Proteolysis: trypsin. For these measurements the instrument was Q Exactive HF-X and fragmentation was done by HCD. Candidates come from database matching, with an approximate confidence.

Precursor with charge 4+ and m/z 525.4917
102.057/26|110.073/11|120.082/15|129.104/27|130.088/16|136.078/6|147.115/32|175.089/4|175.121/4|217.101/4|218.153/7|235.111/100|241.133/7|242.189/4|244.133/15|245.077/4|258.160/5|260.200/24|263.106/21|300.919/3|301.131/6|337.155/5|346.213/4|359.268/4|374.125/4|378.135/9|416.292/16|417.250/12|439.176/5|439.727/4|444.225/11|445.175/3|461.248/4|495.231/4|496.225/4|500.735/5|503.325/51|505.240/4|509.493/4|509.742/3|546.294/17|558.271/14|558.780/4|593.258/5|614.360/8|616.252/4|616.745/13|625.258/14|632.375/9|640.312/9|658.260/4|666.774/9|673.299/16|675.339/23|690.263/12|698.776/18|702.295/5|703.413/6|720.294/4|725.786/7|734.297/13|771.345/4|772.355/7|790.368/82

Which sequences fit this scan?
TREGNDM(+15.99)YHEM(+15.99)AESGVLK
Conf.: 99%
Other candidates: n/a

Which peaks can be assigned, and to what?
imm E at 102.057 | imm H at 110.073 | y1-H2O+ at 129.104 | y1-NH3+ at 130.088 | imm Y at 136.078 | y1+ at 147.115 | b2-NH3+ at 241.133 | y2-H2O+ at 242.189 | int. SGV at 244.133 | b2+ at 258.160 | y2+ at 260.200 | int. YH at 301.131 | b6++ at 337.155 | y3+ at 359.268 | y4+ at 416.292 | b4+ at 444.225 | y5+ at 503.325 | parent-CH4SO++++ at 509.493 | parent-CH4SO++++ M+1 at 509.742 | b5+ at 558.271 | y10++ at 558.780 | y6-H2O+ at 614.360 | b10-H2O++ at 616.252 | b10-NH3++ at 616.745 | b10++ at 625.258 | y6+ at 632.375 | y11++ at 640.312 | b6+ at 673.299 | b11-NH3++ at 690.263 | b11++ at 698.776 | y7+ at 703.413 | b12-NH3++ at 725.786 | b12++ at 734.297 | y13++ at 771.345

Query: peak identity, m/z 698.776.
The ion b11++ gives the peak at m/z 698.776; it corresponds to the first 11 residues (TREGNDMYHEM), charge 2+.

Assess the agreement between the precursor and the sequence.
Referenced to the computed m/z of 525.4847, the error is +13.4 ppm.